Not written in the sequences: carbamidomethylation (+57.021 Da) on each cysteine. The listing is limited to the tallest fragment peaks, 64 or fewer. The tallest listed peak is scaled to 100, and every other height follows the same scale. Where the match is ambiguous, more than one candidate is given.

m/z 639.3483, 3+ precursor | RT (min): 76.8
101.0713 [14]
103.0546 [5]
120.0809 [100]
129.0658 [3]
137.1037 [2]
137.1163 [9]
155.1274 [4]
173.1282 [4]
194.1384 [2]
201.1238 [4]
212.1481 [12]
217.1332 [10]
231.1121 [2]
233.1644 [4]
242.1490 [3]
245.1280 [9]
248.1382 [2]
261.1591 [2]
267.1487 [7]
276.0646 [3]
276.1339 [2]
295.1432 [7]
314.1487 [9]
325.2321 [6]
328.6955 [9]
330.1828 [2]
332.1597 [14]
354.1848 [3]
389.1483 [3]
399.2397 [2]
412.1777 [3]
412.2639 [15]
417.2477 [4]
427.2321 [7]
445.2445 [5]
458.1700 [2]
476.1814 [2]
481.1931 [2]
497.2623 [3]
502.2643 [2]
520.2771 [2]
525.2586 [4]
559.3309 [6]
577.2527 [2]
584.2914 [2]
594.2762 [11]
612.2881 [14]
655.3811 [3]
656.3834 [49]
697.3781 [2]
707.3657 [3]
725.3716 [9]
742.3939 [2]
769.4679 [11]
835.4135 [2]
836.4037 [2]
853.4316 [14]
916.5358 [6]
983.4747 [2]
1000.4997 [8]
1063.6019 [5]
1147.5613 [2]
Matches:
- K(+8.01)CDISLQFFLPFSLGK(+8.01) 99%
Elemental formula: C78[13C]12H138N16[15N]4O23S; Precursor error: -0.9 ppm; Bonds covered: 13 of 15; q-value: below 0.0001; Source protein: X-ray repair cross-complementing protein 5 (XRCC5, P13010); Residues: 156-171; Observed mass: 1915.023 Da; Residues the ladder does not order: K1-D3
Ions assigned: 120.0809 = imm F; 656.3834 = y6; 412.2639 = y4; 101.0713 = imm Q; 612.2881 = b5; 853.4316 = b7; 332.1597 = internal PFS; 212.1481 = y2; 594.2762 = b5-H2O; 769.4679 = y7; 217.1332 = internal PF-CO; 328.6955 = y6 2+; 725.3716 = b6; 245.1280 = internal PF; 137.1163 = y1-H2O; 314.1487 = internal PFS-H2O; 1000.4997 = b8; 295.1432 = internal FF; 267.1487 = internal FF-CO; 916.5358 = y8; 325.2321 = y3; 559.3309 = y5; 1063.6019 = y9; 445.2445 = internal LPFS; 525.2586 = b4; 173.1282 = internal IS-CO; 201.1238 = internal IS; 233.1644 = internal FL-CO; 155.1274 = y1; 707.3657 = b6-H2O; 412.1777 = b3; 242.1490 = internal LQ; 276.0646 = internal CD; 354.1848 = b6-H2O 2+; 497.2623 = a4; 389.1483 = internal CDI; 194.1384 = y2-H2O; 1147.5613 = b9; 836.4037 = b7-NH3; 983.4747 = b8-NH3; 835.4135 = b7-H2O; 276.1339 = internal QF; 697.3781 = a6; 584.2914 = a5; 502.2643 = internal PFSLG; 248.1382 = internal QF-CO; 476.1814 = internal CDIS; 261.1591 = internal FL

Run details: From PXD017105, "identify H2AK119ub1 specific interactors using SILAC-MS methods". This one is from Homo sapiens. Digestion: trypsin. The spectra come from Q Exactive, and fragmentation was by HCD.